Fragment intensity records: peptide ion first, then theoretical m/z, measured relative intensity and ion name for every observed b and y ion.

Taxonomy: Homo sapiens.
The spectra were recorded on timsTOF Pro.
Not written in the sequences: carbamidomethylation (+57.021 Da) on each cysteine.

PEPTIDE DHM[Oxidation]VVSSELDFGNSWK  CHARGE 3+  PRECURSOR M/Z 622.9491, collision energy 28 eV
400.13 | 1000 = b3
499.20 | 184 = b4
591.29 | 724 = y5
598.27 | 460 = b5
685.30 | 423 = b6
738.36 | 638 = y6
853.38 | 485 = y7
901.37 | 135 = b8
1129.48 | 589 = b10

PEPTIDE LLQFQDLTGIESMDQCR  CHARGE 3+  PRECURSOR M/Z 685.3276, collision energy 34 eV
335.15 | 979 = y2
355.14 | 821 = y5²⁺
463.21 | 674 = y3
502.30 | 726 = b4
578.24 | 1000 = y4
709.28 | 674 = y5
745.39 | 926 = b6
796.31 | 600 = y6
858.47 | 737 = b7
925.35 | 926 = y7
1016.54 | 695 = b9
1038.43 | 695 = y8
1095.46 | 748 = y9
1196.50 | 526 = y10

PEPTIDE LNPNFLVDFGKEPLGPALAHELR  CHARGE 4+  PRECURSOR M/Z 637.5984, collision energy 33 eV
228.13 | 299 = b2
277.66 | 384 = y4²⁺
288.20 | 253 = y2
313.17 | 210 = y5²⁺
369.72 | 132 = y6²⁺
405.24 | 418 = y7²⁺
417.25 | 258 = y3
439.23 | 189 = b4
453.76 | 190 = y8²⁺
482.27 | 244 = y9²⁺
538.81 | 338 = y10²⁺
554.30 | 448 = y4
586.30 | 185 = b5
587.34 | 943 = y11²⁺
625.34 | 1000 = y5
651.86 | 103 = y12²⁺
699.38 | 158 = b6
715.91 | 489 = y13²⁺
738.43 | 619 = y6
744.42 | 379 = y14²⁺
792.92 | 158 = b14²⁺
809.46 | 452 = y7
817.95 | 199 = y15²⁺
821.44 | 167 = b15²⁺
875.47 | 564 = y16²⁺
905.48 | 130 = b17²⁺
906.52 | 596 = y8
925.00 | 212 = y17²⁺
963.54 | 970 = y9
981.54 | 306 = y18²⁺
1055.08 | 151 = y19²⁺
1060.55 | 103 = b9
1076.62 | 347 = y10
1112.10 | 324 = y20²⁺
1117.57 | 178 = b10
1130.59 | 110 = b21²⁺
1173.67 | 407 = y11
1245.66 | 44 = b11
1302.72 | 160 = y12
1430.81 | 228 = y13
1487.83 | 100 = y14

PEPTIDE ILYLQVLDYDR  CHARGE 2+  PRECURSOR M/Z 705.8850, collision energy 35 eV
453.21 | 631 = y3
503.32 | 757 = b4
568.24 | 549 = y4
681.32 | 478 = y5
730.45 | 90 = b6
780.39 | 838 = y6
908.45 | 1000 = y7
1021.53 | 712 = y8
1184.59 | 729 = y9
1297.68 | 324 = y10

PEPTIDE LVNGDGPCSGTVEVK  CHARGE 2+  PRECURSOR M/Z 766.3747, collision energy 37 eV
213.16 | 749 = b2
375.22 | 453 = y3
474.29 | 560 = y4
575.34 | 308 = y5
632.36 | 509 = y6
719.39 | 616 = y7
879.42 | 459 = y8
976.48 | 1000 = y9
1033.50 | 132 = y10
1148.53 | 346 = y11
1157.53 | 503 = b12
1205.55 | 365 = y12

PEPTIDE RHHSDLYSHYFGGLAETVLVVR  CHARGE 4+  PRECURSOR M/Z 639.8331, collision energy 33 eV
373.26 | 345 = y3
486.34 | 729 = y4
567.27 | 455 = b9²⁺
585.41 | 1000 = y5
633.29 | 255 = b5
648.80 | 39 = b10²⁺
686.46 | 596 = y6
746.37 | 184 = b6
779.35 | 427 = b13²⁺
815.50 | 310 = y7
835.89 | 227 = b14²⁺
871.41 | 463 = b15²⁺
886.54 | 565 = y8
909.43 | 322 = b7
935.93 | 467 = b16²⁺
996.46 | 329 = b8
1035.99 | 86 = b18²⁺
1133.52 | 220 = b9

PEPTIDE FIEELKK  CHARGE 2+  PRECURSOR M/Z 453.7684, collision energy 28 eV
275.21 | 563 = y2
388.29 | 779 = y3
517.33 | 338 = y4
519.24 | 951 = b4
646.38 | 1000 = y5
759.46 | 1000 = y6

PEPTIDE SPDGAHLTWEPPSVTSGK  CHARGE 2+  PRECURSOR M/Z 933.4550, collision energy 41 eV
565.24 | 887 = b6
772.42 | 589 = y8
779.37 | 532 = b8
901.46 | 1000 = y9
1087.54 | 855 = y10
1094.49 | 177 = b10
1188.59 | 468 = y11
1191.54 | 194 = b11

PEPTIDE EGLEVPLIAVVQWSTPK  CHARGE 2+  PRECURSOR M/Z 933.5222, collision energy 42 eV
429.20 | 752 = b4
528.27 | 1000 = b5
738.40 | 743 = b7
845.45 | 876 = y7
851.49 | 203 = b8
944.52 | 584 = y8
1015.56 | 894 = y9
1128.64 | 655 = y10
1338.78 | 80 = y12

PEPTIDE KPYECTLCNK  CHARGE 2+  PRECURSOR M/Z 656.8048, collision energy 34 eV
421.19 | 1000 = y3
779.34 | 328 = b6
892.42 | 555 = b7
924.39 | 131 = y7
1052.45 | 606 = b8
1087.45 | 949 = y8
1184.51 | 372 = y9

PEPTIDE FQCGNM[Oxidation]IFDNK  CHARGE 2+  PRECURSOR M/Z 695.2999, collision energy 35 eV
436.16 | 76 = b3
523.25 | 1000 = y4
636.34 | 763 = y5
754.26 | 669 = b6
783.37 | 178 = y6
867.35 | 796 = b7
1114.47 | 813 = y9